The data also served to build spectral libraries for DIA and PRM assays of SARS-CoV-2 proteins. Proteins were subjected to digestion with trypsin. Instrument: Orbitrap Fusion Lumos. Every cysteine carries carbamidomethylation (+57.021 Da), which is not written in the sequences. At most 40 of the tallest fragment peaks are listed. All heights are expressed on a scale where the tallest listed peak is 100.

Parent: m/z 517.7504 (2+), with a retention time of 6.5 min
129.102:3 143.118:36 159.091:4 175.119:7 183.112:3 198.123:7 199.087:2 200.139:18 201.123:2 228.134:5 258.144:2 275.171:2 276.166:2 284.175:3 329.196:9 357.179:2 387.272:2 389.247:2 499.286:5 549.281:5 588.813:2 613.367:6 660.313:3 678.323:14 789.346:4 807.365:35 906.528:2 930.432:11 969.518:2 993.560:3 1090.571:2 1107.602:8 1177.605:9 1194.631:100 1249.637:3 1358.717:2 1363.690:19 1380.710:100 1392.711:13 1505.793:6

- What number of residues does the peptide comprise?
  Length: 8 residues.

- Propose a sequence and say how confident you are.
  NLEECITR
Certainty: confident

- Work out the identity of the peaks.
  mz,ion
175.119,y1
200.139,a2
228.134,b2
276.166,y2
357.179,b3
389.247,y3
549.281,y4
660.313,y5-H2O
678.323,y5
807.365,y6